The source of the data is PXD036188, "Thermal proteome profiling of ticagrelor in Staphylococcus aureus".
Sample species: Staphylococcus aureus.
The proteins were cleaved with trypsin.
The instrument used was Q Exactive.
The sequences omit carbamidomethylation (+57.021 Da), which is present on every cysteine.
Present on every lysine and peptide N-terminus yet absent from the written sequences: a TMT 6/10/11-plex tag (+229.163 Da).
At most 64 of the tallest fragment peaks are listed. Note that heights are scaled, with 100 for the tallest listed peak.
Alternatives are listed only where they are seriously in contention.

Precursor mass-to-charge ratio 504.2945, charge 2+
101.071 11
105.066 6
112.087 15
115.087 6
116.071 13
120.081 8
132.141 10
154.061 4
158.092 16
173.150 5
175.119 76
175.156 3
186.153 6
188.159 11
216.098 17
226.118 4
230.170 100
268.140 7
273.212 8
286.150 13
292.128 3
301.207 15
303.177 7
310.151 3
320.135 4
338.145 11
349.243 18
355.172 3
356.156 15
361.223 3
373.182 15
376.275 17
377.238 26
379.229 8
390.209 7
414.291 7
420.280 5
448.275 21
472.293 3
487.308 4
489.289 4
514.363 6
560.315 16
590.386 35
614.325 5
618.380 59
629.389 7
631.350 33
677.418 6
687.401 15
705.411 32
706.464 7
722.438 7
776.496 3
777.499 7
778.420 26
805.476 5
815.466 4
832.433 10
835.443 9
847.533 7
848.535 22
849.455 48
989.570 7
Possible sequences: {"FAGISQR": "98%"}
Mods: only the fixed ones; Theoretical neutral mass: 1006.5763 Da; Bonds covered: 5 of 6; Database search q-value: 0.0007; Protein: Octanoyl-[GcvH]:protein N-octanoyltransferase (lipL, A0AAJ5CSR4); Order not shown by the fragments: G3-I4
Interpreted peaks: 175.12 [y1+], 303.18 [y2+], 390.21 [y3+], 560.32 [y5+], 631.35 [y6+], 377.24 [b1+], 448.28 [b2+], 618.38 [b4+], 705.41 [b5+], 158.09 [y1-NH3+], 286.15 [y2-NH3+], 373.18 [y3-NH3+], 614.33 [y6-NH3+], 687.40 [b5-H2O+], 815.47 [b6-H2O+], 349.24 [a1+], 420.28 [a2+], 590.39 [a4+], 677.42 [a5+], 216.10 [internal SQ], 101.07 [Q immonium], 112.09 [R-NH3 immonium], 120.08 [F immonium], 230.17 [tag ion]